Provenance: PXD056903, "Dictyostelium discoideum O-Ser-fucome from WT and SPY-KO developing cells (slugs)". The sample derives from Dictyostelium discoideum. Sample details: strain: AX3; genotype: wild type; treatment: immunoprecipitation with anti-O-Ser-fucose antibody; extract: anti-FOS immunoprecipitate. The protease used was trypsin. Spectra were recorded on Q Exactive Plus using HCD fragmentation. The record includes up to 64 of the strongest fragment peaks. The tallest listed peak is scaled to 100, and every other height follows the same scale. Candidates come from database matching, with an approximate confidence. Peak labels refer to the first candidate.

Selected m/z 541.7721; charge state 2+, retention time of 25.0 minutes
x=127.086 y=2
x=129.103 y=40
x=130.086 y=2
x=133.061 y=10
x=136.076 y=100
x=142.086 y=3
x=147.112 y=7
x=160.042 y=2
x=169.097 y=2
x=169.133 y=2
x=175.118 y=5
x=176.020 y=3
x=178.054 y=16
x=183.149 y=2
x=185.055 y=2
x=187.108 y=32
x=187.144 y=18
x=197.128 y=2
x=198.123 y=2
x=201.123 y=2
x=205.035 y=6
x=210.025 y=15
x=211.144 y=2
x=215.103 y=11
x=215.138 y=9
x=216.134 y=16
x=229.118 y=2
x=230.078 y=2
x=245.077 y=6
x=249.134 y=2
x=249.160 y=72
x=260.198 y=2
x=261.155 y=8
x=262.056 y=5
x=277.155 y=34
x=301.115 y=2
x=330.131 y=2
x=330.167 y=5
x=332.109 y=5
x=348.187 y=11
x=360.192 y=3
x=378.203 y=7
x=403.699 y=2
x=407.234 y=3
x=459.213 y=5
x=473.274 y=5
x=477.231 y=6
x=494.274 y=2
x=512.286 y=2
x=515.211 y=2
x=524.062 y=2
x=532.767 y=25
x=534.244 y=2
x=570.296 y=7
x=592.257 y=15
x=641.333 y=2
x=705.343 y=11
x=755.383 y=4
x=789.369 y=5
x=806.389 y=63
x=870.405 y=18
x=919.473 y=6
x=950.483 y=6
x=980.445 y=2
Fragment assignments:
133.061 → y1
261.155 → y2
348.187 → y3
477.231 → y4
592.257 → y5
705.343 → y6
806.389 → y7
403.699 → y7++
919.473 → y8
277.155 → b2
378.203 → b3
950.483 → b8
789.369 → y7-NH3
360.192 → b3-H2O
473.274 → b4-H2O
249.160 → a2
532.767 → parent-H2O++
187.144 → internal LT-CO
197.128 → internal LT-H2O
198.123 → internal SK-H2O
201.123 → internal LD-CO
215.138 → internal LT
216.134 → internal SK
229.118 → internal LD
245.077 → internal DE
330.167 → internal TLD
332.109 → internal DES
136.076 → imm(Y)
Top hit: YLTLDESKN [high, 99%]
Mods: none
Chemical formula: C47H75N11O18
Mass error: +0.5 ppm
Explained intensity: 68%
Cleavages seen: 8 of 8
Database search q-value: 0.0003
Measured neutral mass: 1081.530 Da
Likely also present: DVDNAYM(ox)IK [z=2] - y1 147.112, b2 215.103, y2 260.198, b3 330.131, y3 407.234, b5 515.211, y4 570.296, y5 641.333, y7 870.405